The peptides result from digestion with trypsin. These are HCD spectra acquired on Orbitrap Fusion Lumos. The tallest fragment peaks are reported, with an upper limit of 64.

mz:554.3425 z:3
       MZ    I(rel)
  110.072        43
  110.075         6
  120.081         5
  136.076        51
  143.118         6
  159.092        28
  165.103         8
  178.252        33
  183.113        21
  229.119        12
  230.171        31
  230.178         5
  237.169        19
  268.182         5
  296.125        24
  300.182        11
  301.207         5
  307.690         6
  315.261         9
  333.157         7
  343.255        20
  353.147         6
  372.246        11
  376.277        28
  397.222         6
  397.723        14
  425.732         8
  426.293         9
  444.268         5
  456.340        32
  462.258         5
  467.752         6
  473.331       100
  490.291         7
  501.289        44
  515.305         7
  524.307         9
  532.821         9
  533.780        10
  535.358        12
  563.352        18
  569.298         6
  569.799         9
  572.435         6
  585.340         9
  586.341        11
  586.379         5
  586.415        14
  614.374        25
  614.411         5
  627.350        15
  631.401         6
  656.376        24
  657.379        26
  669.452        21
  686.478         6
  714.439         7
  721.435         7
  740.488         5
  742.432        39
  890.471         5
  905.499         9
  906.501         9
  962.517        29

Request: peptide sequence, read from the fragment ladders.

With a charge of 3+, the precursor at m/z 554.3425 amounts to 1660.006 Da as a neutral molecule.

y ions, from the C-terminus, starting at water plus a proton (19.018):
y1 376.277: +357.259 = K(+229.16)
y2 473.331: +97.054 = P
y3 586.415: +113.084 = L/I
Last y -> MH+ (whole peptide): 1074.60 = a gap, not read here

From the N-terminus, the b series, with one proton (1.007) as its origin:
b1 301.207: +300.200 = A with the terminal +229.16
b2 372.246: +71.039 = A
b3 501.289: +129.043 = E
b4 614.374: +113.085 = L/I
b5 742.432: +128.058 = Q
b6 905.499: +163.067 = Y
b7 962.517: +57.018 = G

Joining the ladders at b 962.517 and y 586.415: 113.09 = L/I

Calculated mass 1659.997 Da; matched peptide [TMT6plex]-AAELQYGILPK[TMT6plex]. The masses do not tell L from I, so that choice is not read from the ladders.

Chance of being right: 0.99
Annotated peaks: 376.28 y1, 473.33 y2, 237.17 y2++, 586.42 y3, 301.21 b1, 372.25 b2, 501.29 b3, 614.37 b4, 742.43 b5, 905.50 b6, 962.52 b7, 586.38 a4, 714.44 a5, 136.08 imm(Y), 230.17 cleaved tag, 906.50 b6 M+1